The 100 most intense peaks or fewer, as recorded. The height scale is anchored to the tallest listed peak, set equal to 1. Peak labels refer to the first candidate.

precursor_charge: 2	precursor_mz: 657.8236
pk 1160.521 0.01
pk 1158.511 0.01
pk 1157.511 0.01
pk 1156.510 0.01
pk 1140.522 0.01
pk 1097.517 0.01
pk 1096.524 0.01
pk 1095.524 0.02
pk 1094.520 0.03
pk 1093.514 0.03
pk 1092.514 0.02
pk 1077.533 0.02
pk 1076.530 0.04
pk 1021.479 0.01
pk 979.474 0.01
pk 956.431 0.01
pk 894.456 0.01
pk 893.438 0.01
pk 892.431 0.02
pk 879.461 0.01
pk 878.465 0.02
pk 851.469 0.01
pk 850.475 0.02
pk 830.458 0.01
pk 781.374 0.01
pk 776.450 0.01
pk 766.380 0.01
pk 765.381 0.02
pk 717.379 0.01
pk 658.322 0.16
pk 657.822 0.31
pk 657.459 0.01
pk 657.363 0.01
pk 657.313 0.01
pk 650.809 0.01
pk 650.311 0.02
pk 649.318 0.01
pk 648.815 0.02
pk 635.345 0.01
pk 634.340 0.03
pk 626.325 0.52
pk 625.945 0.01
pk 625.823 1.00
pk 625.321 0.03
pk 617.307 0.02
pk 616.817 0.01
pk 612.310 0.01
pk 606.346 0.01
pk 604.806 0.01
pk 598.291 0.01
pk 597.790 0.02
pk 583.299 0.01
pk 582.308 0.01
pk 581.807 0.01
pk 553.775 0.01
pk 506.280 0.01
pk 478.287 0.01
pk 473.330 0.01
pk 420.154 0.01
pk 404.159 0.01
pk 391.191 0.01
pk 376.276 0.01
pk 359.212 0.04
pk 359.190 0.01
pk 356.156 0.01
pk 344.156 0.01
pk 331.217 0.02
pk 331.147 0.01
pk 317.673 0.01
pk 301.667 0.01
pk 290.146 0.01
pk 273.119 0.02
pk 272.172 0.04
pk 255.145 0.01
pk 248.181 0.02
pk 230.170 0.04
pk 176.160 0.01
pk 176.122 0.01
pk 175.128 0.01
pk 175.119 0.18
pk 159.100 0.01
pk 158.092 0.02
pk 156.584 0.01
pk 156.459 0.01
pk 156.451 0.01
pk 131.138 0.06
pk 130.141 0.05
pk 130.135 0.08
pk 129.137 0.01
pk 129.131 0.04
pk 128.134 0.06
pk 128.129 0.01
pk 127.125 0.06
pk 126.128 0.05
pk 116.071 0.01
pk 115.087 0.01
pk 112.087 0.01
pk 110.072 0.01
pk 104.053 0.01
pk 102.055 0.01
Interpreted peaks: 625.823 [precursor-CH4SO++] | 626.325 [precursor-CH4SO++ iso1] | 657.822 [precursor++] | 175.119 [y1] | 658.322 [precursor++ iso1] | 130.135 [reporter ion] | 128.134 [reporter ion] | 127.125 [reporter ion] | 131.138 [reporter ion] | 126.128 [reporter ion] | 130.141 [reporter ion] | 230.170 [tag ion] | 129.131 [reporter ion] | 1076.530 [b7-CH4SO] | 359.212 [b1] | 634.340 [b3] | 765.381 [b4] | 878.465 [b5] | 273.119 [y2-NH3] | 892.431 [y7-CH4SO] | 850.475 [a5] | 158.092 [y1-NH3] | 648.815 [precursor-H2O++] | 331.217 [a1] | 617.307 [b3-NH3] | 1077.533 [b7-CH4SO iso1] | 1140.522 [b7] | 478.287 [a2] | 104.053 [immonium M] | 506.280 [b2] | 112.087 [immonium R-NH3] | 290.146 [y2] | 649.318 [precursor-H2O++ iso1] | 635.345 [b3 iso1] | 956.431 [y7] | 606.346 [a3] | 879.461 [b5 iso1] | 766.380 [b4 iso1] | 129.137 [reporter ion] | 893.438 [y7-CH4SO iso1] | 128.129 [reporter ion] | 102.055 [immonium E] | 176.122 [y1 iso1] | 420.154 [y3-NH3]
Possible identities:
- (tmt)-EFQMIM(ox)DR, probability 0.98
Mods: a TMT 6/10/11-plex tag on the N-terminus and oxidation on M6; Formula: C53[13C]4H92N13[15N]O17S2; Monoisotopic mass: 1313.6311 Da; Mass error: +1.2 ppm; Intensity explained: 84%; Cleavages seen: 7 of 7; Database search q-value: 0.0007; From protein: Adenosylhomocysteinase (ahcY, A0A6P1ZNC1); Protein positions: 170-177; Protein's organism: Oceanidesulfovibrio marinus; Order not shown by the fragments: none

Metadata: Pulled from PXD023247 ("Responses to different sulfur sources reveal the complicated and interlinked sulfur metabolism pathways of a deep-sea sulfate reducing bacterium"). Sample: Oceanidesulfovibrio marinus. The sample: run type: fraction series; strain: CS1; material: cells. Proteolytic enzyme: trypsin. Precursors were fragmented using HCD; instrument: Q Exactive Plus.